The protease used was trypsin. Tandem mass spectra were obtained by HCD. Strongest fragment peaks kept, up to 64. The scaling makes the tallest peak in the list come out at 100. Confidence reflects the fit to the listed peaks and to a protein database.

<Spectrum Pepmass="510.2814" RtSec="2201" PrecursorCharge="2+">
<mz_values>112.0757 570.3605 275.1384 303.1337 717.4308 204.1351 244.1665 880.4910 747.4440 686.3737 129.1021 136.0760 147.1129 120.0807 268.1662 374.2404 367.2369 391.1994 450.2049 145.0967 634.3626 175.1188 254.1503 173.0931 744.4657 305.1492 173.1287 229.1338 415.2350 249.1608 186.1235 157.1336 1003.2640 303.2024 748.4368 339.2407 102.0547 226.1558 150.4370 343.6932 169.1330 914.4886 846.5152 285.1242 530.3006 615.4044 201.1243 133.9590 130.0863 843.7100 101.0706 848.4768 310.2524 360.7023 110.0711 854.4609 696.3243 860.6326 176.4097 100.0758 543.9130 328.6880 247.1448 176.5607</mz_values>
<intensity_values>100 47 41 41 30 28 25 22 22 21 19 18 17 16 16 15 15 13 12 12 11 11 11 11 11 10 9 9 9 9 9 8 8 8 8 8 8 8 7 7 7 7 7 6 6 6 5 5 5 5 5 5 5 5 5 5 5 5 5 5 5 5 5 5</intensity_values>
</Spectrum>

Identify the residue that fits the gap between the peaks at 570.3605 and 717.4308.
The gap equals 147.0703 and corresponds to phenylalanine (F), which has a residue mass of 147.0684.

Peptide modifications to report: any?
Yes. The peptide carries the following: acetylation on the N-terminus.

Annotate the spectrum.
a1 112.08; y6 570.36; a2 275.14; b2 303.13; y7 717.43; y2 204.14; y8 880.49; y1-H2O 129.10; imm. Y 136.08; y1 147.11; imm. F 120.08; PVA internal 268.17; y4 374.24; PVAV internal 367.24; b3 450.20; FPVA internal 415.24; y2-H2O 186.12; y3 303.20; b2-H2O 285.12; y1-NH3 130.09

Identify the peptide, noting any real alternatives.
(+42.01)-PYFPVAVGK - 99%

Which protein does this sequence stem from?
Complement factor H-related protein 3 (CFHR3, Q02985), residues 41 to 49 (not unique: other genes encoding it, 1).